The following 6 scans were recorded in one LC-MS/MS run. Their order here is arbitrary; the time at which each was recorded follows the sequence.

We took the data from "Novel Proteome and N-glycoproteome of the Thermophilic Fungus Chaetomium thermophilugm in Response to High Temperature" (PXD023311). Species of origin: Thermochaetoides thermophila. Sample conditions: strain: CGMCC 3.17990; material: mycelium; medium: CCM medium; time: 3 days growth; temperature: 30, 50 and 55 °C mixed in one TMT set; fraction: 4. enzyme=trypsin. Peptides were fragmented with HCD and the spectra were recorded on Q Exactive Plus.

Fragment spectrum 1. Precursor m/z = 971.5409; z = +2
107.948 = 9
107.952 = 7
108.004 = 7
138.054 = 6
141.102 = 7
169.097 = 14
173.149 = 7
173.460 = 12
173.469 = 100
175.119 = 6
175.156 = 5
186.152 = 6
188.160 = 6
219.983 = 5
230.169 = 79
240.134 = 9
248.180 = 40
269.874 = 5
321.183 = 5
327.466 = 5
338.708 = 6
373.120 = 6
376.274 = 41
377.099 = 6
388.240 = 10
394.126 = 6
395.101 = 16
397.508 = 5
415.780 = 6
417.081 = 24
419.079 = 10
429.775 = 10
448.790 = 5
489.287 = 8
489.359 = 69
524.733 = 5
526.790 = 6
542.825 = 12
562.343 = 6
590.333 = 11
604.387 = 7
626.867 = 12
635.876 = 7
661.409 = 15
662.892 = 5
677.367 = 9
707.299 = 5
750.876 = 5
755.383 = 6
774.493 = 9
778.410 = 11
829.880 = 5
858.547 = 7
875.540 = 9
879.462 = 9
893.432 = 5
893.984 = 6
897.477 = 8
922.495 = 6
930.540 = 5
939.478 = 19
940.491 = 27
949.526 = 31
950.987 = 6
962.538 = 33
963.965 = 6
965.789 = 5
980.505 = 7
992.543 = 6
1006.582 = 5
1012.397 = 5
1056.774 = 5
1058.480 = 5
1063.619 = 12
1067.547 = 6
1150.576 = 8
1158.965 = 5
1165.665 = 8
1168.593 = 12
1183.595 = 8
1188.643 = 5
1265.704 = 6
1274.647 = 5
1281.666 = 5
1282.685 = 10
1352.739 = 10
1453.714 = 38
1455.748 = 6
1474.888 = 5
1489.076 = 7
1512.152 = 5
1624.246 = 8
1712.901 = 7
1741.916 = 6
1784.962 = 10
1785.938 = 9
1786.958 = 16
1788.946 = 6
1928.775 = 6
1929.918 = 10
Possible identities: {"[+229.1629]-GTTTSTTTSTLGDLK[+229.1629]": 0.99}
Marked peaks: 230.169 = intact tag; 489.359 = y2+; 376.274 = y1+; 1453.714 = b13+; 962.538 = prec-H2O++; 661.409 = y4+; 1063.619 = y8+; 1168.593 = b10+; 778.410 = b6+; 590.333 = b4+; 1352.739 = y11+; 388.240 = b2+; 774.493 = y5+; 879.462 = b7+; 677.367 = b5+; 875.540 = y6+; 1150.576 = b10-H2O+; 489.287 = b3+; 980.505 = b8+; 604.387 = y3+; 1067.547 = b9+; 562.343 = a4+; 1265.704 = y10+; 1281.666 = b11+
RT: 18.9 min

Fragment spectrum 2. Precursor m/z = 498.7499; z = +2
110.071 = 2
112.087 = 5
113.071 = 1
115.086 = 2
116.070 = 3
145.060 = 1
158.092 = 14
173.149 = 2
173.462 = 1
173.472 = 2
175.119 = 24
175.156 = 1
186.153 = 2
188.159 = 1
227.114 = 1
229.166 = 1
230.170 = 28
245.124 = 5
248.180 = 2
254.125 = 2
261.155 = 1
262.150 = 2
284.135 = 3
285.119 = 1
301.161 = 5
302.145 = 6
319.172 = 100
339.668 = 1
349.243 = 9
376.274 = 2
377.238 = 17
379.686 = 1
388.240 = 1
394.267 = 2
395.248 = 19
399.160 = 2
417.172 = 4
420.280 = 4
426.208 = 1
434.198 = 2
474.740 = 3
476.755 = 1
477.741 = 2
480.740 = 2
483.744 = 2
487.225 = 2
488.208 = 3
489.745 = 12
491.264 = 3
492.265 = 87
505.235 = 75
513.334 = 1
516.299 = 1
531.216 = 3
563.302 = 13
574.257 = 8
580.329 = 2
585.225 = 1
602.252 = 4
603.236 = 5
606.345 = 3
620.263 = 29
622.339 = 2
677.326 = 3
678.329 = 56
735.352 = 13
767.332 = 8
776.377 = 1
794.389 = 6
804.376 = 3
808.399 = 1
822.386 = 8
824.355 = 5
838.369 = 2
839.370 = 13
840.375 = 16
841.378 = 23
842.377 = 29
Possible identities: {"[+229.1629]-FN[+0.9840]ADGSR": 0.99}
Marked peaks: 319.172 = y3+; 492.265 = b2+; 505.235 = y5+; 678.329 = b4+; 620.263 = y6+; 230.170 = intact tag; 175.119 = y1+; 377.238 = b1+; 158.092 = y1-NH3+; 563.302 = b3+; 735.352 = b5+; 489.745 = prec-H2O++; 349.243 = a1+; 822.386 = b6+; 794.389 = a6+; 302.145 = y3-NH3+; 112.087 = R-NH3 immonium; 245.124 = y2-NH3+; 603.236 = y6-NH3+; 301.161 = y3-H2O+; 602.252 = y6-H2O+; 417.172 = y4-NH3+; 804.376 = b6-H2O+; 488.208 = y5-NH3+; 434.198 = y4+; 487.225 = y5-H2O+; 262.150 = y2+; 145.060 = internal GS
RT: 11.4 min

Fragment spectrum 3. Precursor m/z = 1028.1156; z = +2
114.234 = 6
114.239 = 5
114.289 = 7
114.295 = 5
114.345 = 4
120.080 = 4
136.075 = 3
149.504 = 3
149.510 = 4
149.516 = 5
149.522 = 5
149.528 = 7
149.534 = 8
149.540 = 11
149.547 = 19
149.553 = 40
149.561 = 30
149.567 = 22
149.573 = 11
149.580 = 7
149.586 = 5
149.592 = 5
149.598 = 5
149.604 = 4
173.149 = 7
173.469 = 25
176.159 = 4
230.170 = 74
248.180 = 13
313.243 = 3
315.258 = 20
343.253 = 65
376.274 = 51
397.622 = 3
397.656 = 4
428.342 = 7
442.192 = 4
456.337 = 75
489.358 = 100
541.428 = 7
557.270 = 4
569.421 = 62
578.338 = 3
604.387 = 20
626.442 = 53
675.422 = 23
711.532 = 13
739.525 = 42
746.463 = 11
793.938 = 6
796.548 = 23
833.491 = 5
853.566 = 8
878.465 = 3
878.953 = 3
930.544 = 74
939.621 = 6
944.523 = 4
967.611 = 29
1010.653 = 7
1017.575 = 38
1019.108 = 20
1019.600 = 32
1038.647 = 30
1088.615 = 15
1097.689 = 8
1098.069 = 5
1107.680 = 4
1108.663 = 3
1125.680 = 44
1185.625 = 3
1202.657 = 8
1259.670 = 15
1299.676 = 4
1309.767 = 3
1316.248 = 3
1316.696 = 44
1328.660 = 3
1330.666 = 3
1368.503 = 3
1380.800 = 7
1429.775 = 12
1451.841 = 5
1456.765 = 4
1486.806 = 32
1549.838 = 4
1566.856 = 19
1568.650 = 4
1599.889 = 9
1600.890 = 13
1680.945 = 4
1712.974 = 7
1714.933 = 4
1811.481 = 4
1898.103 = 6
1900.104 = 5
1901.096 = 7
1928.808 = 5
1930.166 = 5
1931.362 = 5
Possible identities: {"[+229.1629]-LLLGLGGNASPSAADIK[+229.1629]": 0.99}
Marked peaks: 489.358 = y2+; 456.337 = b2+; 930.544 = y7+; 230.170 = intact tag; 343.253 = b1+; 569.421 = b3+; 626.442 = b4+; 376.274 = y1+; 1125.680 = b10+; 1316.696 = y12+; 739.525 = b5+; 1017.575 = y8+; 1486.806 = y14+; 1019.600 = prec-NH3++; 1038.647 = b9+; 967.611 = b8+; 675.422 = y4+; 796.548 = b6+; 604.387 = y3+; 315.258 = a1+; 1019.108 = prec-H2O++; 1566.856 = b15+; 1088.615 = y9+; 1259.670 = y11+; 1600.890 = y15+ isotope; 711.532 = a5+; 1429.775 = y13+; 746.463 = y5+; 1599.889 = y15+; 853.566 = b7+; 1097.689 = a10+; 1202.657 = y10+; 428.342 = a2+; 1380.800 = b13+; 541.428 = a3+; 1010.653 = a9+; 1712.974 = y16+; 939.621 = a8+; 833.491 = y6+; 1451.841 = b14+; 1549.838 = b15-NH3+; 1107.680 = b10-H2O+; 442.192 = internal PSAAD; 1299.676 = y12-NH3+; 1185.625 = y10-NH3+; 1108.663 = b10-NH3+; 1309.767 = b12+
RT: 30.4 min

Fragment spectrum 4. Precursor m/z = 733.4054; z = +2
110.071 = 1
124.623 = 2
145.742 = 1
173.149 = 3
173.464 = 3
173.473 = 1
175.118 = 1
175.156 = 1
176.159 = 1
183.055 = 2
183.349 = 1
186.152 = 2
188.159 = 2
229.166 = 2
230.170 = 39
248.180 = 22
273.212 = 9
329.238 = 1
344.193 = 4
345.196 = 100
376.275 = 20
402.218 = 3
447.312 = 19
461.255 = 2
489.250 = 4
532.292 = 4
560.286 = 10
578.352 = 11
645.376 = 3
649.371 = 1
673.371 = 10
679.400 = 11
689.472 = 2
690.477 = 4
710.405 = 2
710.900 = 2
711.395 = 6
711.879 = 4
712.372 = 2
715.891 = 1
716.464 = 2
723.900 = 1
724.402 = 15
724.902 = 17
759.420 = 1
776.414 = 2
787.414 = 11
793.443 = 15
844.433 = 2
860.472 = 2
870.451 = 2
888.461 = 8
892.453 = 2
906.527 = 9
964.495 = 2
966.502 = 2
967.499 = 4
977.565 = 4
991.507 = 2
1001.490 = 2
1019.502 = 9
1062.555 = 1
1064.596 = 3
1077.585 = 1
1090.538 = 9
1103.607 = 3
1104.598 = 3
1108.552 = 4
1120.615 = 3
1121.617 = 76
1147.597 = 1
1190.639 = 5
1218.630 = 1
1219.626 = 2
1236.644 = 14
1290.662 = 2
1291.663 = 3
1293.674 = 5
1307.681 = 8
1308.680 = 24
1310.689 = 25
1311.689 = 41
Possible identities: {"[+229.1629]-N[+0.9840]GSALNTMAK[+229.1629]": 0.99}
Marked peaks: 345.196 = b1+; 1121.617 = y9+; 230.170 = intact tag; 376.275 = y1+; 447.312 = y2+; 724.902 = prec-H2O++ isotope; 793.443 = y5+; 724.402 = prec-H2O++; 679.400 = y4+; 787.414 = b6+; 578.352 = y3+; 560.286 = b4+; 673.371 = b5+; 1090.538 = b9+; 906.527 = y6+; 1019.502 = b8+; 888.461 = b7+; 532.292 = a4+; 489.250 = b3+; 977.565 = y7+; 645.376 = a5+; 1104.598 = y9-NH3+; 1064.596 = y8+; 402.218 = b2+; 1103.607 = y9-H2O+; 991.507 = a8+; 870.451 = b7-H2O+; 1001.490 = b8-H2O+; 461.255 = a3+; 860.472 = a7+; 776.414 = y5-NH3+; 759.420 = a6+
RT: 17.1 min

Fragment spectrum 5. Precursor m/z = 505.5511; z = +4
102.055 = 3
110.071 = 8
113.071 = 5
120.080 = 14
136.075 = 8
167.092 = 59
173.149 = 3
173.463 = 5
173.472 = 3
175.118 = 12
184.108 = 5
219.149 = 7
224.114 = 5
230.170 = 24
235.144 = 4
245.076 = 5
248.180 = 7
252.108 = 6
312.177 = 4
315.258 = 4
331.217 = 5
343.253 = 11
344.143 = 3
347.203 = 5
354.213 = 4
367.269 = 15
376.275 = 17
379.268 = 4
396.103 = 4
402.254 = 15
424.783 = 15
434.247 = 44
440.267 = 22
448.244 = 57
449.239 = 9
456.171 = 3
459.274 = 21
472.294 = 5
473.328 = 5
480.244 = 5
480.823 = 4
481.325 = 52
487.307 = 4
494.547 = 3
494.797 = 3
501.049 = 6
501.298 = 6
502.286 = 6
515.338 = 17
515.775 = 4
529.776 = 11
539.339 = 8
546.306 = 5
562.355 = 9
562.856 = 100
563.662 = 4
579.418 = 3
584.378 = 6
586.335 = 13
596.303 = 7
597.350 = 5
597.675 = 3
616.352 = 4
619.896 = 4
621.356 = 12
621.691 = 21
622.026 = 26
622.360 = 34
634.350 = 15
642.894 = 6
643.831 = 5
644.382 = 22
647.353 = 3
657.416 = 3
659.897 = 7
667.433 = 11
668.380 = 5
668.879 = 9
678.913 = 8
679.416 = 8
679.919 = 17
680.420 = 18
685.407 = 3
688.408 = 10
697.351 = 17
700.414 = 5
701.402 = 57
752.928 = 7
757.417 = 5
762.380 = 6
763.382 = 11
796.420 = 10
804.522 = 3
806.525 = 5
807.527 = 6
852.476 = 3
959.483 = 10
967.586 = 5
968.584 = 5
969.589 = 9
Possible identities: {"[+229.1629]-TAIEGH[+57.0215]YIDK[+229.1629]K[+229.1629]": 0.90}
Marked peaks: 562.856 = y5++; 701.402 = b5+; 448.244 = b6++; 481.325 = y4++; 230.170 = intact tag; 644.382 = b4+; 440.267 = y6+++; 459.274 = y7+++; 515.338 = b3+; 376.275 = y1+; 402.254 = b2+; 424.783 = y3++; 367.269 = y2++; 529.776 = b7++; 688.408 = y7++; 136.075 = Y immonium; 110.071 = H immonium; 659.897 = y6++; 752.928 = y8++; 501.298 = prec-NH3++++; 501.049 = prec-H2O++++; 252.108 = internal GH[+57.0215]; 502.286 = y8+++; 331.217 = b1+; 224.114 = internal GH[+57.0215]-CO; 643.831 = b9++; 563.662 = y10+++; 102.055 = E immonium
RT: 14.3 min

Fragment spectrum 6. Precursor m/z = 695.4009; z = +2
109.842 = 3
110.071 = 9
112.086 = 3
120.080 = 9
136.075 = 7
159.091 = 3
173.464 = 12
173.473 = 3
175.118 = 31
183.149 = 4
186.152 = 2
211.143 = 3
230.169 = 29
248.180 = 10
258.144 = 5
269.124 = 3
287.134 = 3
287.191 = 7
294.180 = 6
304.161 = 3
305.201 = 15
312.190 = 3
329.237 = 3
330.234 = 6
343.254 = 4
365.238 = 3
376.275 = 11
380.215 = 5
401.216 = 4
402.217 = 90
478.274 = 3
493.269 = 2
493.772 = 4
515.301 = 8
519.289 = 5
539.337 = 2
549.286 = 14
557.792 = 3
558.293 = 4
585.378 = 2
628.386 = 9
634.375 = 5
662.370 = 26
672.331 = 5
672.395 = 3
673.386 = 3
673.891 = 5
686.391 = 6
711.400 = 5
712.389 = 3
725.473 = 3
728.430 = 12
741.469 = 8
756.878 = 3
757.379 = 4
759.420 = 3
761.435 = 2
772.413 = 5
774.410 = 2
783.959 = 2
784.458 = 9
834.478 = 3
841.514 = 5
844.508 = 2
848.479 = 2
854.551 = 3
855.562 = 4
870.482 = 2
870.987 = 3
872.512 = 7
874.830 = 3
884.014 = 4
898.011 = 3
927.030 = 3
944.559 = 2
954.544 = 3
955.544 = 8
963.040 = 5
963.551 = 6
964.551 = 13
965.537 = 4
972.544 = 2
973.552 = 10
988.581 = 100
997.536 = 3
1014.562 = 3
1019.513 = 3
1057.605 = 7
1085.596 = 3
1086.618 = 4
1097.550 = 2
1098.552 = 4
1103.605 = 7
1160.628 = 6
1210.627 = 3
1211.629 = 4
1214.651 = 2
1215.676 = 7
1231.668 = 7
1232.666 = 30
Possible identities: {"[+229.1629]-GN[+0.9840]FLPITIER": 0.99}
Marked peaks: 988.581 = y8+; 402.217 = b2+; 175.118 = y1+; 230.169 = intact tag; 662.370 = b4+; 549.286 = b3+; 728.430 = y6+; 973.552 = b7+; 120.080 = F immonium; 955.544 = b7-H2O+; 872.512 = b6+; 1103.605 = y9+; 287.191 = b1+; 1215.676 = b9+; 686.391 = prec-H2O++; 294.180 = internal PIT-H2O; 841.514 = y7+; 711.400 = y6-NH3+; 634.375 = a4+; 183.149 = internal LP-CO; 287.134 = y2-NH3+; 1085.596 = y9-H2O+; 759.420 = b5+; 312.190 = internal PIT; 211.143 = internal LP; 112.086 = R-NH3 immonium; 304.161 = y2+; 844.508 = a6+
RT: 29.2 min